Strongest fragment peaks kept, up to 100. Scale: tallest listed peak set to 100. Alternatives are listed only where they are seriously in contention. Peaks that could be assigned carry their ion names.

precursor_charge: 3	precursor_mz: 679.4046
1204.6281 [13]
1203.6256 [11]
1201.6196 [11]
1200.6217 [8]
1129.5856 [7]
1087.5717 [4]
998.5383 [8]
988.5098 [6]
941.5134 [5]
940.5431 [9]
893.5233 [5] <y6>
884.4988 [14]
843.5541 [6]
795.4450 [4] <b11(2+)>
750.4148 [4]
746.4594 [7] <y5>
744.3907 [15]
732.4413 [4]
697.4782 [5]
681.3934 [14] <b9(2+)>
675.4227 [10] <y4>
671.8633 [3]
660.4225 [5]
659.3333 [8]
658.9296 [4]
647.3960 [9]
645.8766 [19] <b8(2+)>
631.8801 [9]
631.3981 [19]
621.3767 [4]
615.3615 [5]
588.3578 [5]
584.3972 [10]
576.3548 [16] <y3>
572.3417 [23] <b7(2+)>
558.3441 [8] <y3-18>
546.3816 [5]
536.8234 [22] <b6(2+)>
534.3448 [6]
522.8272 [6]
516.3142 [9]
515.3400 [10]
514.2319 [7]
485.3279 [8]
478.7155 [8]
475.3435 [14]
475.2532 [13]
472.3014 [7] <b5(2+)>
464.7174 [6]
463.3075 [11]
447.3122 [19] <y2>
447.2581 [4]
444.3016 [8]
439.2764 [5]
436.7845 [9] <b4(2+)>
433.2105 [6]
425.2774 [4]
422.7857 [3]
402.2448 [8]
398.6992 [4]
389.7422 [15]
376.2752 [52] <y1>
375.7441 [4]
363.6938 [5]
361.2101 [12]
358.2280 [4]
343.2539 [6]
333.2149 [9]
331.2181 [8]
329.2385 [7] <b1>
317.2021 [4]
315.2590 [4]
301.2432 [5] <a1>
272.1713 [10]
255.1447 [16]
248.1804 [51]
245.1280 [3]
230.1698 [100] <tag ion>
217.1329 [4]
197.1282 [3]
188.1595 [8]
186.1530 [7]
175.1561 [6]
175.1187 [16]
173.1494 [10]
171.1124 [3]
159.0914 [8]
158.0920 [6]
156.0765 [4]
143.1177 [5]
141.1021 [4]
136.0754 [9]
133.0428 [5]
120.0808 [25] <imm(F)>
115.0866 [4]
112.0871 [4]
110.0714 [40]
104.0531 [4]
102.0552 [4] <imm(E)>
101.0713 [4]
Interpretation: (tmt)-VK(tmt)GEAEAFAVEAK(tmt) (confidence 0.99)
Molecular formula: C84[13C]12H157N18[15N]3O26 | Precursor mass error: -0.1 ppm | Intensity explained: 35% | Bonds covered: 10 of 12 | From protein: Flotillin (FLOT1, A0A669BC06) | Protein positions: 319-331 | Precursor neutral mass: 2035.192 Da | Residues whose order the peaks leave open: K2-E4
Likely also present: (tmt)-MNPTAPFVPR/2 at m/z 679.87, with y1 (175.1187), y2 (272.1713), b2 (475.2532), y5 (615.3615), b5 (744.3907), y8 (884.4988), b7 (988.5098), y9 (998.5383), b8 (1087.5717)

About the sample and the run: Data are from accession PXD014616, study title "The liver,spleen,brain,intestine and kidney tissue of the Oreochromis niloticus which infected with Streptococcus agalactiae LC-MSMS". The sample material stems from Oreochromis niloticus niloticus. Sample details: fraction: 10. Proteolysis was carried out with trypsin. The instrument in this experiment was Q Exactive; ions were fragmented by HCD.